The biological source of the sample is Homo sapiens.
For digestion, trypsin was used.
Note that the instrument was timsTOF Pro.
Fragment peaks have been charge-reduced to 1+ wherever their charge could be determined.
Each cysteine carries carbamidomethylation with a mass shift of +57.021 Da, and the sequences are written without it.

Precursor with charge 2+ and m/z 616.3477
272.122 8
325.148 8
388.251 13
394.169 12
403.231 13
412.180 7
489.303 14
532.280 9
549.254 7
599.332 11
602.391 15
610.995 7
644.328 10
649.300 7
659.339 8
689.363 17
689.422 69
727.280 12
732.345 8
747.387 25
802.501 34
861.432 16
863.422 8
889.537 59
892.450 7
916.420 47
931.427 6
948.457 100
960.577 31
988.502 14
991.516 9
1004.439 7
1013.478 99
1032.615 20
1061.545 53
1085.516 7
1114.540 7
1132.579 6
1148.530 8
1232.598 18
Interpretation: EAAASLSLTLQK
Certainty: 99%
Modifications: none
Theoretical neutral mass: 1230.6820 Da
Error: -0.9 ppm
Intensity explained: 31%
Bond coverage: 7 of 11
Protein match: SUN domain-containing protein 2 (SUN2, Q9UH99)
Protein positions: 506-517
Measured neutral mass: 1230.681 Da
Residues the ladder does not order: E1-A3, L10-K12
Ion assignments:
388.25 → y3
489.30 → y4
602.39 → y5
689.42 → y6
802.50 → y7
889.54 → y8
960.58 → y9
272.12 → b3
325.15 → b4-18
412.18 → b5-18